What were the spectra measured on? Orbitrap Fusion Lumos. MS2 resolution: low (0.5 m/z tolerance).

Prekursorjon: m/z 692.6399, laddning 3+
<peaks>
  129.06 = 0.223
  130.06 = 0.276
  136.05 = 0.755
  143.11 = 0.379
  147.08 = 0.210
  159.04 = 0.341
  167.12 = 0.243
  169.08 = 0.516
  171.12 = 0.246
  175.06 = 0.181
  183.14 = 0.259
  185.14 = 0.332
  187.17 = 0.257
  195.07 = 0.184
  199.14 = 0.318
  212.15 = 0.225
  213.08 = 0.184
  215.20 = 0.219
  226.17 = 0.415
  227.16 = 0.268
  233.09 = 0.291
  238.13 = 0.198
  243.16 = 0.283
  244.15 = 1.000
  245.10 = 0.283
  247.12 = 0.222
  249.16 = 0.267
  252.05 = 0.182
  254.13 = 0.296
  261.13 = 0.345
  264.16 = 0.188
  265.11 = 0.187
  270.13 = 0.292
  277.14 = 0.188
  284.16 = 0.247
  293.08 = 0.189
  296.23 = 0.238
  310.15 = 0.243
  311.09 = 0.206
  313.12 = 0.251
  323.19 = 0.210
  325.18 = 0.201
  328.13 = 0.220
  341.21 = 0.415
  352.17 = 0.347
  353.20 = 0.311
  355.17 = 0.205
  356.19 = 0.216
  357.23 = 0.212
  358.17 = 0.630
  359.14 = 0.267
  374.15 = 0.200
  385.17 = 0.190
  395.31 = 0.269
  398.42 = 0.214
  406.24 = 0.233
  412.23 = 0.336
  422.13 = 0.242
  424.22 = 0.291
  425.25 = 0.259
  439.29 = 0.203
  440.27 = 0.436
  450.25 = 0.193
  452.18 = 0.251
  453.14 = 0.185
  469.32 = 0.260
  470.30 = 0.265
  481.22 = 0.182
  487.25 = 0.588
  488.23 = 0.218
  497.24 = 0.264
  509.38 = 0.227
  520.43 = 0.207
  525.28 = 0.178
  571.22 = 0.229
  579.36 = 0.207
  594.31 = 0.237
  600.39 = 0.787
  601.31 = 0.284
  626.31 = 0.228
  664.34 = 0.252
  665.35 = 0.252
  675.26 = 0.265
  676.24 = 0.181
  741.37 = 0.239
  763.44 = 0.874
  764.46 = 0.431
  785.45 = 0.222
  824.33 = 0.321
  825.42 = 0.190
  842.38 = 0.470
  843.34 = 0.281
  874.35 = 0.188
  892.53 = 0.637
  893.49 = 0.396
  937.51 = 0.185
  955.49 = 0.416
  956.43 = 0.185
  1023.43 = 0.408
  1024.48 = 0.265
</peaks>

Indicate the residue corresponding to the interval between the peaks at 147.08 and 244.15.
Gap: 97.07 | Match: proline (P) | Residue mass: 97.05

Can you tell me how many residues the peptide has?
The peptide is 17 residues long.

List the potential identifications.
#1 GIT[+79.9663]WGEDTLMEYLENPK	probable, 90%
#2 GITWGEDT[+79.9663]LMEYLENPK	outside chance, 5%

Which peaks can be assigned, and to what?
244.15: y_2
763.44: y_6
600.39: y_5
136.05: imm. Y
892.53: y_7
358.17: y_3
487.25: y_4
842.38: b_8-H3PO4
440.27: b_4-H3PO4
764.46: y_6 isotope
955.49: b_9-H3PO4
226.17: y_2-H2O
1023.43: y_8
893.49: y_7 isotope
143.11: a_2
352.17: b_3
159.04: imm. W
254.13: b_3-H3PO4
601.31: y_5 isotope
843.34: b_8-H3PO4 isotope
130.06: y_1-NH3
1024.48: y_8 isotope
497.24: b_5-H3PO4
171.12: b_2
741.37: b_7-H3PO4 or y_12++
626.31: b_6-H3PO4
488.23: y_4 isotope
147.08: y_1
956.43: b_9-H3PO4 isotope

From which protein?
Cytochrome c, somatic (Cycs, P62897), residues 57 to 73.

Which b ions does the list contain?
b2 and b3.